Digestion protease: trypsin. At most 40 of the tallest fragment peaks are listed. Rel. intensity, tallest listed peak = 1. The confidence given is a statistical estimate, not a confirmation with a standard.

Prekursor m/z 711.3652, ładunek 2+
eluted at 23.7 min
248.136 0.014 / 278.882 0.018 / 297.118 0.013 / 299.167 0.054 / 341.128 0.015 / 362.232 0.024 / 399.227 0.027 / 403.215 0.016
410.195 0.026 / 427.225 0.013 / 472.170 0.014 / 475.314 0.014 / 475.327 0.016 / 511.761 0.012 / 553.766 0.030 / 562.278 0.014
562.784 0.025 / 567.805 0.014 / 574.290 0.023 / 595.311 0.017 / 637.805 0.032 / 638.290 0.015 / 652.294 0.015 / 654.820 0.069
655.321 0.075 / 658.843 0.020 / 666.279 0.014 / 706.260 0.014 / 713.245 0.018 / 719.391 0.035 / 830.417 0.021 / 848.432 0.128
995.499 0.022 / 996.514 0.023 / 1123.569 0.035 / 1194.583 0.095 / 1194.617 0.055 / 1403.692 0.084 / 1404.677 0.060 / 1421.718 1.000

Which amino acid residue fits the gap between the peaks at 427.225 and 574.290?
The separation is 147.065, consistent with phenylalanine (F) at residue mass 147.068.

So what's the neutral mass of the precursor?
The m/z less the proton mass (1.00728), all multiplied by 2, is 1420.716 Da.

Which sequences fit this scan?
INAQFEDELKSK (99%)

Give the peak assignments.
[(299.167, "b3"), (362.232, "y3"), (410.195, "b4-NH3"), (427.225, "b4"), (475.327, "y4"), (553.766, "y9-NH3++"), (562.278, "y9++"), (574.290, "b5"), (654.820, "y11++"), (655.321, "y11++ isotope"), (719.391, "y6"), (830.417, "y7-H2O"), (848.432, "y7"), (995.499, "y8"), (1123.569, "y9"), (1194.617, "y10"), (1421.718, "precursor")]